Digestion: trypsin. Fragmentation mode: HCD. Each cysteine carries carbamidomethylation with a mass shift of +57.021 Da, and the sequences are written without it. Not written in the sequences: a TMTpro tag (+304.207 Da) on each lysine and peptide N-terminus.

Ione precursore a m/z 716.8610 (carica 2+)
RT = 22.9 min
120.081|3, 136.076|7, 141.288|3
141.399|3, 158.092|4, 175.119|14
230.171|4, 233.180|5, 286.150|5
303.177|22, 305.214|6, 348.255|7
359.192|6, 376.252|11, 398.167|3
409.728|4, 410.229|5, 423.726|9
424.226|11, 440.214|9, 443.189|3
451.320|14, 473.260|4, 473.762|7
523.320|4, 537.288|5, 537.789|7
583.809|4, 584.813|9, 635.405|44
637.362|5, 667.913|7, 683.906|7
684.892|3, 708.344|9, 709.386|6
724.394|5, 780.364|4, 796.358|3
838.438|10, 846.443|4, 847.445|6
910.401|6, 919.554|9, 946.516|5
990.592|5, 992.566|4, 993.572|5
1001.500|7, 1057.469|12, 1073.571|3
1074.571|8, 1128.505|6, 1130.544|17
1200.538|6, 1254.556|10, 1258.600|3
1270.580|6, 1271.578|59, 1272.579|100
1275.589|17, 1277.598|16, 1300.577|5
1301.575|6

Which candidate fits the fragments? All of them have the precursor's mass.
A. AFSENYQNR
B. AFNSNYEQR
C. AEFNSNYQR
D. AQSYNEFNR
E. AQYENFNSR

Answer: B
b and y ions matched in the spectrum: 6 for A, 13 for B, 6 for C, 4 for D and 4 for E.

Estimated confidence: 99%
Matched peaks: 120.081 imm(F) | 136.076 imm(Y) | 158.092 y1-NH3 | 175.119 y1 | 286.150 y2-NH3 | 303.177 y2 | 305.214 intact tag | 348.255 a1 | 376.252 b1 | 523.320 b2 | 637.362 b3 | 708.344 prec-NH3++ | 724.394 b4 | 796.358 y6 | 838.438 b5 | 910.401 y7 | 1001.500 b6 | 1057.469 y8 | 1130.544 b7 | 1258.600 b8